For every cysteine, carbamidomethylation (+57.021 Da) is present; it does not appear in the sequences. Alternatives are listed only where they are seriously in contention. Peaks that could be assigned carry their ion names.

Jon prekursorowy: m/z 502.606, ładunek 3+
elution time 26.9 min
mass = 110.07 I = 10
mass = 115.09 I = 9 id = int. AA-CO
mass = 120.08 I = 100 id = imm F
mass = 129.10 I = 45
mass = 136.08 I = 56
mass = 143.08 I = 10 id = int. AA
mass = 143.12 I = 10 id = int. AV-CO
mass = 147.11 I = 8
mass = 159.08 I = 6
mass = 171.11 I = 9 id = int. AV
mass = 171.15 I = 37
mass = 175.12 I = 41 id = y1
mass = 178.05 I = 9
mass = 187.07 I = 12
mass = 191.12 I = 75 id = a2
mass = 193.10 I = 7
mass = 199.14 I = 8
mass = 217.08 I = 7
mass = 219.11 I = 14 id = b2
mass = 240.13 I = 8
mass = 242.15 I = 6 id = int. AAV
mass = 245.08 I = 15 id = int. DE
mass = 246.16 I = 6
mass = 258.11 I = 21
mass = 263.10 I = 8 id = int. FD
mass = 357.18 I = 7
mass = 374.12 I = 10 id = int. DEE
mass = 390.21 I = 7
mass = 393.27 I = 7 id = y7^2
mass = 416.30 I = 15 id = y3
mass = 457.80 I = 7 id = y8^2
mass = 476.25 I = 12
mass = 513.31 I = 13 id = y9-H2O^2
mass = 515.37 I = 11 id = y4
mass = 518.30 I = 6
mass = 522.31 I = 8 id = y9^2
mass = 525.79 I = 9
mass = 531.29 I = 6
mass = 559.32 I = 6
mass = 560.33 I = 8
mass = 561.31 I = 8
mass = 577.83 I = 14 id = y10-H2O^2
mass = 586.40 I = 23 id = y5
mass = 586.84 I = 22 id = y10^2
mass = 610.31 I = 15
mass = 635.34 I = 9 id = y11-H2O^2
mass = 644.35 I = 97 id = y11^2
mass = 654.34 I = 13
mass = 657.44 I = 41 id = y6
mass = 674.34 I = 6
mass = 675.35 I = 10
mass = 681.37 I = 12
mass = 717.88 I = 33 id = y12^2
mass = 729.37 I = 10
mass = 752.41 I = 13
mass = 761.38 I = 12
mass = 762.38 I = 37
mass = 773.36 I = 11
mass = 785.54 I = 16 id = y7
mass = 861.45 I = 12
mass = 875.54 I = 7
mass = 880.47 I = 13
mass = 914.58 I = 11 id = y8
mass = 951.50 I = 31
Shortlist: {"AFDEEEKAAVLKR": "99%"}
PTMs: none | Formula: C66H108N18O22 | Calculated monoisotopic mass: 1504.7886 Da | Share of listed intensity explained: 55% | Bond coverage: 11 of 12

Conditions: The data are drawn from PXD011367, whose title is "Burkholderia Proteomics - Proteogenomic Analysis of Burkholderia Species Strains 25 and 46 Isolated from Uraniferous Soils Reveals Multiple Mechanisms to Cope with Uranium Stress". Sampled organism(s): Burkholderia sp. H5.7(2011). Two Burkholderia strains isolated from uranium-contaminated soil were grown in microcosms with or without uranyl nitrate to study how they cope with uranium stress. Cell proteomes from treated and untreated cultures at day 1, the time of maximum uranium depletion, were compared by label-free shotgun proteomics alongside genome sequencing. The sample: strain: SRS-46; genome: SAMN08567954; material: cells; treatment: untreated (no uranium); dose: 0 µM uranium; time: 1 day; medium: 4 M medium with 0.04% yeast extract. The enzyme used for digestion was trypsin. The data come from Q Exactive.